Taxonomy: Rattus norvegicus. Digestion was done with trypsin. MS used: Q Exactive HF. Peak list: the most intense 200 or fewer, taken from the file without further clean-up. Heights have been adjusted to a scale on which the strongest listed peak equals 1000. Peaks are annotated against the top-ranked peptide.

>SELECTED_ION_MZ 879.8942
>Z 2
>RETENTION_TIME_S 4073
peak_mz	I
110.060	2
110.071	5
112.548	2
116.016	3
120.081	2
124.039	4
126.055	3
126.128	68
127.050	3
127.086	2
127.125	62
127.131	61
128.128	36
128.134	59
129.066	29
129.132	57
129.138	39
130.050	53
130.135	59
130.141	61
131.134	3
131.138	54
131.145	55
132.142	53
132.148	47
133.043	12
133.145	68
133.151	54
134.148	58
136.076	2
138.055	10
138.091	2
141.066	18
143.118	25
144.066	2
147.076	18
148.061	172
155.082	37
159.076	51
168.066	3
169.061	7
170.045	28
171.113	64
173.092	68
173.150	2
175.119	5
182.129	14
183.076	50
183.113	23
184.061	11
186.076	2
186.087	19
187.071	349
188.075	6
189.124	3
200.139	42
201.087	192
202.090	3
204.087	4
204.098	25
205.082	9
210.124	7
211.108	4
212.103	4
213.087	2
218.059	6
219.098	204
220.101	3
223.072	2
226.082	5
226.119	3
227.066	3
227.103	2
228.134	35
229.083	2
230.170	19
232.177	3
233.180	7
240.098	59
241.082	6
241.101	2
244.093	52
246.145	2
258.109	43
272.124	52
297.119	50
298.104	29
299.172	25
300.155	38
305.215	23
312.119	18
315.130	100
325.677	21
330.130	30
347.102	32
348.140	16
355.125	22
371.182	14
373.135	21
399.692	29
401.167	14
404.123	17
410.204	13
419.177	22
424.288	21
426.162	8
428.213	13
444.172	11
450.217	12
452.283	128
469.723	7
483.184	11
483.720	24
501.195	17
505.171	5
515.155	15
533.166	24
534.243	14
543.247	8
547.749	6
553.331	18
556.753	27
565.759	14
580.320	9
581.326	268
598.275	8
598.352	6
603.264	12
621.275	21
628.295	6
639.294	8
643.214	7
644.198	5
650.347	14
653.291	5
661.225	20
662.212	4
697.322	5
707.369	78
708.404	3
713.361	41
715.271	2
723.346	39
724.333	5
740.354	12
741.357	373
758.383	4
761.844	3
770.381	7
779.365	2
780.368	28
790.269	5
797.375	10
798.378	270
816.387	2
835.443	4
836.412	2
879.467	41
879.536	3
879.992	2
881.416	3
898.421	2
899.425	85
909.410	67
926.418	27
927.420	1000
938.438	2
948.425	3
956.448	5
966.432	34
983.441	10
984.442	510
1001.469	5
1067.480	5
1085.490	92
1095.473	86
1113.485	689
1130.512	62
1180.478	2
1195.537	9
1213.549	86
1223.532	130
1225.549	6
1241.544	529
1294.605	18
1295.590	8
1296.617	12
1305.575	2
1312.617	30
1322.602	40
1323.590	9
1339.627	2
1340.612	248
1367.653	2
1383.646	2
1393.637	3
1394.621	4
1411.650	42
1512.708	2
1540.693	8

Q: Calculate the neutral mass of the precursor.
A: The calculation (m/z − 1.00728) × 2 returns 1757.774 Da.

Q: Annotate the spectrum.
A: 927.420 = b5, 1113.485 = b7, 1241.544 = b8, 984.442 = b6, 741.357 = b3, 187.071 = internal GE, 798.378 = b4, 581.326 = b2, 1340.612 = b9, 219.098 = y2, 201.087 = y2-H2O, 148.061 = y1, 1223.532 = b8-H2O, 452.283 = b1, 315.130 = internal GEQ, 1085.490 = a7, 1095.473 = b7-H2O, 1213.549 = a8, 899.425 = a5, 133.145 = reporter, 126.128 = reporter, 909.410 = b5-H2O, 171.113 = internal VA, 127.125 = reporter, 130.141 = reporter, 127.131 = reporter, 128.134 = reporter, 240.098 = internal EQ-H2O, 130.135 = reporter, 134.148 = reporter, 129.132 = reporter, 131.145 = reporter, 133.151 = reporter, 131.138 = reporter, 130.050 = y1-H2O, 132.142 = reporter, 272.124 = internal AEA, 244.093 = internal GEG, 159.076 = internal GE-CO, 297.119 = internal GEQ-H2O, 132.148 = reporter, 258.109 = internal EQ, 200.139 = internal QV-CO, 1411.650 = b10, 713.361 = a3, 1322.602 = b9-H2O, 723.346 = b3-H2O, 129.138 = reporter, 300.155 = internal VAE, 128.128 = reporter, 228.134 = internal QV, 966.432 = b6-H2O, 347.102 = internal EC(+57.02)G, 1312.617 = a9, 330.130 = y3-H2O, 780.368 = b4-H2O, 143.118 = internal VA-CO, 299.172 = internal QVA, 305.215 = intact tag, 419.177 = y4, 373.135 = internal GEGE, 424.288 = a1, 553.331 = a2, 404.123 = internal C(+57.02)GEG, 348.140 = y3, 401.167 = y4-H2O, 428.213 = internal EQVA, 133.043 = imm(C(cam)), 444.172 = internal EGEQ, 1540.693 = b11, 169.061 = internal GE-H2O, 770.381 = a4, 628.295 = y6-H2O, 188.075 = internal GE M+1, 218.059 = internal C(+57.02)G, 956.448 = a6, 226.082 = internal GEG-H2O, 1394.621 = b10-NH3, 202.090 = y2-H2O M+1, 1393.637 = b10-H2O, 131.134 = reporter, 220.101 = y2 M+1, 1383.646 = a10, 120.081 = imm(F), 241.101 = internal EQ-H2O M+1

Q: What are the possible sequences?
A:
1. (+304.21)-FEC(+57.02)GEGEQVAEAE (confidence 99%)

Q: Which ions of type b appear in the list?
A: b1, b2, b3, b4, b5, b6, b7, b8, b9, b10 and b11.

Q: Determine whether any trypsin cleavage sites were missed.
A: There are none.